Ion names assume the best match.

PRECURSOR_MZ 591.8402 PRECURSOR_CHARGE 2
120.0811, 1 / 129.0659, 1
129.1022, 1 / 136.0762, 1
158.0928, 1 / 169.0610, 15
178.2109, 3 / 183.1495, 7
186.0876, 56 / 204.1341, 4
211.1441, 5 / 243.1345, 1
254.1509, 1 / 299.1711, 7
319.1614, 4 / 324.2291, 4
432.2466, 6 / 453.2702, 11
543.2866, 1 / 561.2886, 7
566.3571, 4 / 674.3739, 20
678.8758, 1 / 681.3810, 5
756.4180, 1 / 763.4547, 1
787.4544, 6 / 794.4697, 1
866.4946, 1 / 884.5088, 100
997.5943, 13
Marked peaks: 204.1341 [y2], 319.1614 [y3], 432.2466 [y4], 561.2886 [y5], 674.3739 [y6], 787.4544 [y7], 884.5088 [y8], 997.5943 [y9], 186.0876 [b2], 299.1711 [b3], 129.1022 [y1-H2O], 866.4946 [y8-H2O], 169.0610 [b2-NH3], 158.0928 [a2], 183.1495 [internal LP-CO], 211.1441 [internal LP], 243.1345 [internal LE], 324.2291 [internal LPI], 453.2702 [internal PILE], 566.3571 [internal PILEI], 681.3810 [internal PILEID]
Hits: {"GQLPILEIDGK": "99%"}
PTMs: none
Formula: C53H91N13O17
Theoretical neutral mass: 1181.6656 Da
Precursor mass error: +0.2 ppm
Intensity explained: 96%
From protein: glutathione transferase (LOC113497263, A0A7E5VWQ0)
Location: 50-60
Species: Trichoplusia ni
Precursor neutral mass: 1181.666 Da
Residues whose order the peaks leave open: G1-Q2, G10-K11

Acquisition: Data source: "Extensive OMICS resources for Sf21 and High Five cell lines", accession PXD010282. Species listed for the study: Spodoptera frugiperda and Trichoplusia ni. The protein sample was treated with trypsin for digestion. Fragments with a clear isotope pattern were recalculated as singly charged ions.